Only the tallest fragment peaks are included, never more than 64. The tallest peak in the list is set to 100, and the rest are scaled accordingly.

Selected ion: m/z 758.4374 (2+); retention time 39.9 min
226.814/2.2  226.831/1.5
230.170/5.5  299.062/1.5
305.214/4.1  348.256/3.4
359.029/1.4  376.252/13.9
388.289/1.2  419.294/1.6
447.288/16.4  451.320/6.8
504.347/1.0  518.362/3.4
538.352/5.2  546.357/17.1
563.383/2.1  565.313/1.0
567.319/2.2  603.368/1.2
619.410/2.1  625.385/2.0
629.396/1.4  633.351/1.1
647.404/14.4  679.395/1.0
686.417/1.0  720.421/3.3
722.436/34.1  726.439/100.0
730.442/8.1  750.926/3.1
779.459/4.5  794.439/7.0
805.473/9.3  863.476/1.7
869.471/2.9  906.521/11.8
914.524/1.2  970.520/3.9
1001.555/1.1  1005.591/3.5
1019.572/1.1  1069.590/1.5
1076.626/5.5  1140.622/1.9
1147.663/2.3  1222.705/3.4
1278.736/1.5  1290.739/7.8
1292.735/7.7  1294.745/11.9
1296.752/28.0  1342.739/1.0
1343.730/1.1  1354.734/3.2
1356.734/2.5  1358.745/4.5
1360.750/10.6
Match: (tmtpro)-AAVTM(ox)PSSK(tmtpro) [firm, 99%]
Modifications: a TMTpro tag on the N-terminus, oxidation on M5 and a TMTpro tag on K9
Molecular formula: C53[13C]14H116N12[15N]4O20S
Monoisotopic mass: 1514.8624 Da
Precursor mass error: -1.4 ppm
Share of listed intensity explained: 70%
Cleavages seen: 8 of 8
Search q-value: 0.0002
Precursor neutral mass: 1514.860 Da
Peak labels: 305.214 is cleaved tag, 348.256 is a1, 376.252 is b1, 419.294 is a2, 447.288 is b2, 451.320 is y1, 518.362 is a3, 538.352 is y2, 546.357 is b3, 619.410 is a4, 625.385 is y3, 629.396 is b4-H2O, 647.404 is b4, 722.436 is y4, 726.439 is prec-CH4SO^2+, 730.442 is b5-CH4SO, 794.439 is b5, 805.473 is y5-CH4SO, 869.471 is y5, 906.521 is y6-CH4SO, 914.524 is b7-CH4SO, 970.520 is y6, 1001.555 is b8-CH4SO, 1005.591 is y7-CH4SO, 1069.590 is y7, 1076.626 is y8-CH4SO, 1140.622 is y8

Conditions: Peptides were produced with trypsin as the protease. The mass spectrometer was Orbitrap Fusion Lumos.